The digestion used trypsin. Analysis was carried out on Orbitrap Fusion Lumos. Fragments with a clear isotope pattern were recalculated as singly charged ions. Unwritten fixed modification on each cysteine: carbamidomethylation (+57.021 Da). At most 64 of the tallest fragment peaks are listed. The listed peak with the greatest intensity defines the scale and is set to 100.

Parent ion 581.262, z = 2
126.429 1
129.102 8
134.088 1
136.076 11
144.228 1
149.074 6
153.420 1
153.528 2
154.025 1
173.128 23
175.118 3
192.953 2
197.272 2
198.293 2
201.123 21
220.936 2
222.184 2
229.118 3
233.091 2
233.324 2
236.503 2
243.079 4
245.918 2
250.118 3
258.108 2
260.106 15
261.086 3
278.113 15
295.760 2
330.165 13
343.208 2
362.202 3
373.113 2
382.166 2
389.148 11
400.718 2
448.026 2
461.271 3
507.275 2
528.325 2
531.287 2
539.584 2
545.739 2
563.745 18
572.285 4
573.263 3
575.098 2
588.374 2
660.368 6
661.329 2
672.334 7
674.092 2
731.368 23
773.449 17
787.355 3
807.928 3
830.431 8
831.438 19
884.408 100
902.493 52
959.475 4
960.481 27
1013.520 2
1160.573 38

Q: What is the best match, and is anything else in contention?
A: YNPDVDN[+0.9840]APR
Assignment confidence: almost certain

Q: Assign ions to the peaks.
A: 175.118 is y1 | 343.208 is y3 | 573.263 is y5 | 672.334 is y6 | 787.355 is y7 | 884.408 is y8 | 278.113 is b2 | 261.086 is b2-17 | 250.118 is a2 | 136.076 is imm(Y)

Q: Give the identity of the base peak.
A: m/z 884.408 is labelled y8, which refers to the last 8 residues (PDVDNAPR), charge 1+.

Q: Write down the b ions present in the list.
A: b2.

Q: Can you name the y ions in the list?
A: y1, y3, y5, y6, y7 and y8.